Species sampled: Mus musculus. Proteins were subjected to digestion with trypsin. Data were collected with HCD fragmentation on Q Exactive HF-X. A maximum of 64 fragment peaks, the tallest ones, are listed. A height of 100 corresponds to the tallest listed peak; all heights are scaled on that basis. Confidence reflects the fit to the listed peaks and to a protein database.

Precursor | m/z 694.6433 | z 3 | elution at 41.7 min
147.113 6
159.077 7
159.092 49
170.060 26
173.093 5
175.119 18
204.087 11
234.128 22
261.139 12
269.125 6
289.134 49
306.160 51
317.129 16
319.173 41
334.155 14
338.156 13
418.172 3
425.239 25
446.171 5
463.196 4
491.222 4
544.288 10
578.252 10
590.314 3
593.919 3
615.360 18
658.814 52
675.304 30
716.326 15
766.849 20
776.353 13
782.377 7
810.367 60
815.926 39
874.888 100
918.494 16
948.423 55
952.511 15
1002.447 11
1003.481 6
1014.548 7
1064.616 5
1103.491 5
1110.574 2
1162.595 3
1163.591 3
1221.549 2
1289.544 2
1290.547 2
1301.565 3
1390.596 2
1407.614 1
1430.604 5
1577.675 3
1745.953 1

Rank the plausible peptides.
WFESTDGRTPETPSGDGSR - 99%

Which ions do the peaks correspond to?
imm W at 159.092, y1 at 175.119, a2 at 306.160, y3 at 319.173, b2 at 334.155, y7^2 at 338.156, b3 at 463.196, y5 at 491.222, y6 at 578.252, y13^2 at 658.814, y7 at 675.304, y14^2 at 716.326, y15^2 at 766.849, y8 at 776.353, y16^2 at 810.367, y17^2 at 874.888, y18^2 at 948.423, y10 at 1002.447, y11 at 1103.491, b11-17 at 1289.544, b11-17 isotope at 1290.547, b12-17 at 1390.596, b12 at 1407.614